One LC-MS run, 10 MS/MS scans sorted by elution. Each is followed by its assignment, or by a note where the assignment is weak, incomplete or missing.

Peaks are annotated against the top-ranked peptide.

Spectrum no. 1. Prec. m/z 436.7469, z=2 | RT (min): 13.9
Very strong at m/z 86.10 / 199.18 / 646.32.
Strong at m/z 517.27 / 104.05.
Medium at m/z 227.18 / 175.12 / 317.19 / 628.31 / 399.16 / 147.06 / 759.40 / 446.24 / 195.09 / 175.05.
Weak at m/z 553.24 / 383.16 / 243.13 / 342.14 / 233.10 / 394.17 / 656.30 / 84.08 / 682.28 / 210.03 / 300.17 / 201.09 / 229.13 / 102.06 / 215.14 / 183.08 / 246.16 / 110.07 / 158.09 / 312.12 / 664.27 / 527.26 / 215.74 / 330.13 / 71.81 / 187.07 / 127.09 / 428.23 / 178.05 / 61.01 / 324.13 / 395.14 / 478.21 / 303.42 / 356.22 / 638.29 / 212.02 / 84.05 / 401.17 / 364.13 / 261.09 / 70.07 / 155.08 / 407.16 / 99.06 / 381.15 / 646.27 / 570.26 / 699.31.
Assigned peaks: y1 +R at 175.12, y2 +A at 246.16, y3 +A at 317.19, y4 +E at 446.24, y5 +A at 517.27, y6 +E at 646.32, y7 +I at 759.40, b2 +LI at 227.18, b3 +E at 356.22, y1-NH3 at 158.09, y2-NH3 at 229.13, y3-NH3 at 300.17, y4-H2O at 428.23, y6-H2O at 628.31, a2 at 199.18, int. EA-H2O at 183.08, int. EA at 201.09, int. IE-CO at 215.14, int. IE at 243.13, int. EAE-H2O at 312.12, int. EAE at 330.13, int. EAEA at 401.17, imm. E-H2O at 84.05, imm. L/I at 86.10, imm. E at 102.06
Best match: LIEAEAAR
Confidence: high

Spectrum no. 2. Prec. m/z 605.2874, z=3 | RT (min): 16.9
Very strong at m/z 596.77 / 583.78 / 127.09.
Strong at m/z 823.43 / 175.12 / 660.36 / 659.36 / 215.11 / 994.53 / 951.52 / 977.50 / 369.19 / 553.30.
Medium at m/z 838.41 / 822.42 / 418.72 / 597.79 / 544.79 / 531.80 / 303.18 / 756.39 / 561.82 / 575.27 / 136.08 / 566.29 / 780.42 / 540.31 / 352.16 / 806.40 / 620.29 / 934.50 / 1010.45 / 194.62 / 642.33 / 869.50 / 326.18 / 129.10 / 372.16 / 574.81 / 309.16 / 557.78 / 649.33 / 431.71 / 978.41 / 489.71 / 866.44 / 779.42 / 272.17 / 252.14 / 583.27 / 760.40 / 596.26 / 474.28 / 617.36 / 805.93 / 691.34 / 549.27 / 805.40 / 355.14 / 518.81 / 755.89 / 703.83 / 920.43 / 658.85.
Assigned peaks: y1 +R at 175.12, y3++ +RG at 194.62, y4++ +D at 252.14, y6++ +YA at 369.19, y7++ +V at 418.72, y10++ +WGD at 597.79, y12++ +PD at 703.83, b5 at 620.29, b8++ +WGD at 489.71, y2-NH3 at 215.11, imm. Y at 136.08
Best match: NRHPDWGDVYADRGR
Confidence: high

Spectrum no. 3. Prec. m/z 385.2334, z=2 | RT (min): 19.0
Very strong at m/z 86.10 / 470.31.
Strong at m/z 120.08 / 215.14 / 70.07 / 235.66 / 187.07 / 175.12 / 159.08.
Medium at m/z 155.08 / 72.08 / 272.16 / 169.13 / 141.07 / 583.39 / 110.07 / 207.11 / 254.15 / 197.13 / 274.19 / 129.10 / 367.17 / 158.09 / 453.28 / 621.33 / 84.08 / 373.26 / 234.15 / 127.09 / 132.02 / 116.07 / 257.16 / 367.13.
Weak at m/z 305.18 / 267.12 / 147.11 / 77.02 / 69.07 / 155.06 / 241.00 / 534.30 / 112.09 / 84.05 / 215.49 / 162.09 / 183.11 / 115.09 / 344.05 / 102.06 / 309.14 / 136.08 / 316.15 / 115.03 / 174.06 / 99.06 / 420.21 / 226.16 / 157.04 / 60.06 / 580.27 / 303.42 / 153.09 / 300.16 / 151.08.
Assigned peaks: y1 +R at 175.12, y2 +V at 274.19, y3 +V at 373.26, y4 +P at 470.31, y4++ at 235.66, y5 +I at 583.39, b2 +GE at 187.07, b3 +I at 300.16, y1-NH3 at 158.09, y2-NH3 at 257.16, y4-NH3 at 453.28, a2 at 159.08, a3 at 272.16, int. PV-CO at 169.13, int. PV at 197.13, imm. P at 70.07, imm. V at 72.08, imm. E-H2O at 84.05, imm. L/I at 86.10, imm. E at 102.06, imm. R-NH3 at 112.09
Best match: GEIPVVR
Confidence: medium

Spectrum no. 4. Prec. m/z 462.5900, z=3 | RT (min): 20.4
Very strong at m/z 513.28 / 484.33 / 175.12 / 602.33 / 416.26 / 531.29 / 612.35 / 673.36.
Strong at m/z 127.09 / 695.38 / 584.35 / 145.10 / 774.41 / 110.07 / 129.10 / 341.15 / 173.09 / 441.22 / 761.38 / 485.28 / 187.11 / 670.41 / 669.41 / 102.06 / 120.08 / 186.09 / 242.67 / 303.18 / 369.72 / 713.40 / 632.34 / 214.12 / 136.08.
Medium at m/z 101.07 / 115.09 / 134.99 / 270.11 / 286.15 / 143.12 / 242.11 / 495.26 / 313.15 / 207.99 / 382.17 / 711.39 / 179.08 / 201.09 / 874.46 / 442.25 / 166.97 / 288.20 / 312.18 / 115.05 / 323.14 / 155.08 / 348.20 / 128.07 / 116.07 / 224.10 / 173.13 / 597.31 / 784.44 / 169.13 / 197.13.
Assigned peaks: y1 +R at 175.12, y2 +Q at 303.18, y3 +I at 416.26, y4 +D at 531.29, y5 +A at 602.33, y6 +A at 673.36, y7 +T at 774.41, b4 at 442.25, b5 +A at 513.28, b6 +V at 612.35, b7 +T at 713.40, b8 +A at 784.44, y2-NH3 at 286.15, b7-H2O at 695.38, b7-H2O++ at 348.20, a5 at 485.28, a6 at 584.35, int. TA-CO at 145.10, int. TA-H2O at 155.08, int. TA at 173.09, imm. Q at 101.07
Best match: DRVAAVTAADIQR
Confidence: high

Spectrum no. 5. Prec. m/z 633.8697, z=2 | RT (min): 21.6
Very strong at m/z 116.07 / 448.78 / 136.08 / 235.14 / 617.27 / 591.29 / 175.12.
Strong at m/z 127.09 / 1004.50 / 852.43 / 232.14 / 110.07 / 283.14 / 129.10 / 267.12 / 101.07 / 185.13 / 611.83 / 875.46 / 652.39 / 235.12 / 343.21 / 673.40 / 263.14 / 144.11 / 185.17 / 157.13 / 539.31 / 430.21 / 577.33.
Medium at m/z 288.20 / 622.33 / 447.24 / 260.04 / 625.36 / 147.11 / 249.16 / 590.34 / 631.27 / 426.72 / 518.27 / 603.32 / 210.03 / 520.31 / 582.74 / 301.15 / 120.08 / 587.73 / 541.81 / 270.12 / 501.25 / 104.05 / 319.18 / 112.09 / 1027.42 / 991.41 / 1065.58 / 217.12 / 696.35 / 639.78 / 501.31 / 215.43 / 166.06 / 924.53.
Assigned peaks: y1 +R at 175.12, y3 +PA at 343.21, y8++ at 448.78, y10++ +AD at 541.81, y11++ +A at 577.33, b2 +IA at 185.13, b9 at 924.53, y5-NH3 at 539.31, y6-NH3 at 652.39, y10-NH3 at 1065.58, a2 at 157.13, precursor-NH3++ at 625.36, imm. R-NH3 at 112.09
Best match: IAADNILGRPAR
Confidence: medium

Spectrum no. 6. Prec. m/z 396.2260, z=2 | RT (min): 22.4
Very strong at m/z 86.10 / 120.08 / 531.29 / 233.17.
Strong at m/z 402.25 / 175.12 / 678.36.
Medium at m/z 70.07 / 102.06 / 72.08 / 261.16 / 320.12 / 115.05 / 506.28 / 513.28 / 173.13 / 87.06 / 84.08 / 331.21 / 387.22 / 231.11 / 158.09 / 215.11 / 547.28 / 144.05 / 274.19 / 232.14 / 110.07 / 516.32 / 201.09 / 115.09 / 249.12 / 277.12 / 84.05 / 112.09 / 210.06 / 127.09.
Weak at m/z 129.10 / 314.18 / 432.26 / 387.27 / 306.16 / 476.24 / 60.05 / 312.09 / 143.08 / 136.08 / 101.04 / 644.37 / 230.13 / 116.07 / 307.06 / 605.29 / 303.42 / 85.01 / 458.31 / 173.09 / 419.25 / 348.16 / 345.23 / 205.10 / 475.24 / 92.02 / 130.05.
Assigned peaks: y1 +R at 175.12, y2 +G at 232.14, y3 +V at 331.21, y4 +A at 402.25, y5 +E at 531.29, y6 +F at 678.36, b2 +LF at 261.16, y1-NH3 at 158.09, y2-NH3 at 215.11, y3-NH3 at 314.18, y5-H2O at 513.28, a2 at 233.17, precursor-H2O++ at 387.22, int. EA-CO at 173.09, int. EA at 201.09, int. FE-CO at 249.12, int. FE at 277.12, int. FEA at 348.16, imm. V at 72.08, imm. E-H2O at 84.05, imm. L/I at 86.10, imm. E at 102.06, imm. R-NH3 at 112.09, imm. F at 120.08
Best match: LFEAVGR
Confidence: high

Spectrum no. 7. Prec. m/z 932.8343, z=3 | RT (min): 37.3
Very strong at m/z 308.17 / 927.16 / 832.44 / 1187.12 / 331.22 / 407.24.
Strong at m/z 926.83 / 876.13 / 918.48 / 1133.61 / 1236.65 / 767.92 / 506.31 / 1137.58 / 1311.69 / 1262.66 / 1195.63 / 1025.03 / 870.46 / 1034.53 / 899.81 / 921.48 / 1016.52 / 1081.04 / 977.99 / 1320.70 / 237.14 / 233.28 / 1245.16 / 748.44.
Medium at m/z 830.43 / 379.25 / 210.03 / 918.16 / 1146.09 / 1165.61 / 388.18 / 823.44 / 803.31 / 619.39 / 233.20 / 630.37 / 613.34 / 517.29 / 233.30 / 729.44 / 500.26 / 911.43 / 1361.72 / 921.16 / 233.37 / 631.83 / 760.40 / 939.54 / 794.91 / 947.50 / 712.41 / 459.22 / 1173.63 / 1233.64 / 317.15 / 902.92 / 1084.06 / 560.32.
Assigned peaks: y2 +RR at 331.22, y4 +GE at 517.29, y5 +L at 630.37, y6 +V at 729.44, y9++ +YNL at 560.32, y14++ at 767.92, y15++ +E at 832.44, y19++ at 1025.03, y21++ +LE at 1146.09, y22++ +V at 1195.63, y23++ +V at 1245.16, y24+++ +H at 876.13, y25+++ +A at 899.81, b3 +VAH at 308.17, b4 +V at 407.24, b5 +V at 506.31, b6 +L at 619.39, b7 +E at 748.44, b11 at 1133.61, b12 +E at 1262.66, b12++ at 631.83, b13 +V at 1361.72, b15++ +GT at 760.40, b19++ at 977.99, b20++ +L at 1034.53, b21++ +V at 1084.06, b24++ +LGE at 1233.64, b25++ +R at 1311.69, y4-NH3 at 500.26, y5-NH3 at 613.34, y6-NH3 at 712.41, y8-NH3 at 939.54, y10-NH3 at 1173.63, y15-H2O++ at 823.44, y19-NH3++ at 1016.52, y20-NH3++ at 1081.04, y21-NH3++ at 1137.58, y22-NH3++ at 1187.12, y23-NH3++ at 1236.65, b16-H2O++ at 794.91, b17-H2O++ at 830.43, a4 at 379.25, precursor-H2O+++ at 926.83, precursor-NH3+++ at 927.16, int. HV at 237.14, int. GTSA at 317.15
Best match: VAHVVLEGRGDEVGTSAYNLVLGERR
Confidence: high

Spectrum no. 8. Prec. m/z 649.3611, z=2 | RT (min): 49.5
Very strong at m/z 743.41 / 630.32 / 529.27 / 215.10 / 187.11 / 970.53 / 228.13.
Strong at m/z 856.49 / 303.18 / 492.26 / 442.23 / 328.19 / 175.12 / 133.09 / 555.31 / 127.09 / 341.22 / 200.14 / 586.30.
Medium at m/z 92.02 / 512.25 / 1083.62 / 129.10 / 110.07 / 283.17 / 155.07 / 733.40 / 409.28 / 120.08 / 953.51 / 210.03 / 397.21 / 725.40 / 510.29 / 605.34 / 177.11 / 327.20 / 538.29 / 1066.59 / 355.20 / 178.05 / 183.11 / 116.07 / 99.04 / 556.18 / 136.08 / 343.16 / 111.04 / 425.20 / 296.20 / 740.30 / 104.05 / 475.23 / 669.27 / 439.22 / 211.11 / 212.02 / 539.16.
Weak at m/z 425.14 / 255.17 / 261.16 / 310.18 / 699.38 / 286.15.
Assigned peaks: y1 +R at 175.12, y2 +Q at 303.18, y4 +PE at 529.27, y5 +T at 630.32, y6 +L at 743.41, y7 +L at 856.49, y8 +N at 970.53, y9 +L at 1083.62, b2 +DV at 215.10, b3 +L at 328.19, b4 +N at 442.23, b5 +L at 555.31, y2-NH3 at 286.15, y4-NH3 at 512.25, y6-H2O at 725.40, y8-NH3 at 953.51, y9-NH3 at 1066.59, b3-H2O at 310.18, b4-NH3 at 425.20, b5-NH3 at 538.29, a2 at 187.11, int. LN-CO at 200.14, int. LN at 228.13, int. VLN at 327.20, int. LNL at 341.22
Best match: DVLNLLTPEQR
Confidence: high

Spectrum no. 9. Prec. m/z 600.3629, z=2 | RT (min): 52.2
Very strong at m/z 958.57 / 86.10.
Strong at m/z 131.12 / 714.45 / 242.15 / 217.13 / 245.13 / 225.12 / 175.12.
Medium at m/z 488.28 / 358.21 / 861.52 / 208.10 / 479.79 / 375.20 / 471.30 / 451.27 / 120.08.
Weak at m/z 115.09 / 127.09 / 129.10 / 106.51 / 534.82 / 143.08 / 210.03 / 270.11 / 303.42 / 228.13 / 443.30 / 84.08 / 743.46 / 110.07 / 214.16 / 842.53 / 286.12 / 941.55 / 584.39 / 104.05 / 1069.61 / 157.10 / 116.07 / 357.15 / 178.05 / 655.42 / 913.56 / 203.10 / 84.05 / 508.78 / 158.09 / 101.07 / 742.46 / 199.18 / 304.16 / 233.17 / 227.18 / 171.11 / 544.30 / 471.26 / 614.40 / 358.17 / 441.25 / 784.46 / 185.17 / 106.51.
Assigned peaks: y1 +R at 175.12, y2 +E at 304.16, y3 +A at 375.20, y4 +L at 488.28, y6 +LI at 714.45, y7 +F at 861.52, y8 +P at 958.57, y8++ at 479.79, b2 +LQ at 242.15, y1-NH3 at 158.09, y3-NH3 at 358.17, y4-NH3 at 471.26, y8-NH3 at 941.55, y9-NH3 at 1069.61, y9-H2O++ at 534.82, b2-NH3 at 225.12, a2 at 214.16, int. LI-CO at 199.18, int. PF-CO at 217.13, int. LI at 227.18, int. PF at 245.13, int. PFL at 358.21, int. PFLI at 471.30, int. PFLIL at 584.39, int. PFLILA at 655.42, imm. E-H2O at 84.05, imm. L/I at 86.10, imm. Q at 101.07, imm. F at 120.08
Best match: LQPFLILAER
Confidence: high

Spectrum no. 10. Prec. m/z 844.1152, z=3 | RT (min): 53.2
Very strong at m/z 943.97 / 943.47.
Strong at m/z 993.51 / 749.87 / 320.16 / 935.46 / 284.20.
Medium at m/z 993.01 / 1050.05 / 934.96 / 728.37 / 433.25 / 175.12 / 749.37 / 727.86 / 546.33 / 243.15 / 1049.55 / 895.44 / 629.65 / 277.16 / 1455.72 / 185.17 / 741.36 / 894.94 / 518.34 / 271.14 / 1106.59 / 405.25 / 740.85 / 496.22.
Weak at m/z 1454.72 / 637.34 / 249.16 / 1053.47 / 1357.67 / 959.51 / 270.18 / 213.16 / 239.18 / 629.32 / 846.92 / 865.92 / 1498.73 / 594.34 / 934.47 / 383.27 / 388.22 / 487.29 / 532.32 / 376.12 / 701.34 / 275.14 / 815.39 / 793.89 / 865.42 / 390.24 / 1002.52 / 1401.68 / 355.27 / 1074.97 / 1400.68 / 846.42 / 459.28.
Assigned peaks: y1 +R at 175.12, y3 +QR at 459.28, y13++ at 846.42, y14++ +P at 894.94, y15++ +P at 943.47, y16++ +V at 993.01, y17++ +L at 1049.55, b3 +GVY at 320.16, b4 +L at 433.25, b5 +L at 546.33, y15-H2O++ at 934.47, y15-NH3++ at 934.96, a4 at 405.25, a5 at 518.34, int. AQA at 271.14, int. YLL at 390.24, y13++ M+1 at 846.92, y14++ M+1 at 895.44, y15-NH3++ M+1 at 935.46, y15++ M+1 at 943.97, y16++ M+1 at 993.51, y17++ M+1 at 1050.05
Best match: GVYLLVPPNYQAQAWLEEQRR
Confidence: fairly high

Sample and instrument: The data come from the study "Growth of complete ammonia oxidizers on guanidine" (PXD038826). The sample was obtained from Candidatus Nitrospira inopinata. Enzyme: trypsin. Note that the data were acquired on Q Exactive HF with HCD fragmentation.